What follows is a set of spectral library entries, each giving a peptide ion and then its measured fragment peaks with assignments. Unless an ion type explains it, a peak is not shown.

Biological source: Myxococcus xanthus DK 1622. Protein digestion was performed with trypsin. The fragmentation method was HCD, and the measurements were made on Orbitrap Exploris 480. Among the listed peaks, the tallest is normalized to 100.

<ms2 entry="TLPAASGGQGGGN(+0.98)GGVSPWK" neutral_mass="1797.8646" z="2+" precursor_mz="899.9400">
<moz>256.146 284.139 312.192 327.167 333.193 341.183 383.229 384.188 426.273 430.245 436.256 454.267 517.278 523.286 541.297 700.322 708.830 730.389 744.349 783.402 783.871 784.368 792.875 845.419 849.420 849.920 890.937 891.438 902.443 959.460 1016.481 1127.518 1144.540 1201.560 1258.582 1328.592 1345.615 1416.654 1487.692 1584.742</moz>
<y>1 3 2 6 2 2 2 2 1 14 3 3 11 2 1 1 3 7 1 1 8 12 100 1 2 2 1 1 2 4 13 2 3 7 14 1 18 9 4 10</y>
<ann>"internal PW-CO" "internal PW" "b3" "internal PAAS" "y2" "internal GVSP" "b4" "internal PAASG" "a5" "y3" "b5-H2O" "b5" "y4" "b6-H2O" "b6" "y16-NH3^2" "y16^2" "y7" "y17^2" "b9" "y18-H2O^2" "y18-NH3^2" "y18^2" "y8" "y19^2" "y19^2 M+1" "parent-H2O^2" "parent-H2O^2 M+1" "y9" "y10" "y11" "y12-NH3" "y12" "y13" "y14" "y15-NH3" "y15" "y16" "y17" "y18"</ann>
</ms2>
Estimated confidence: 0.99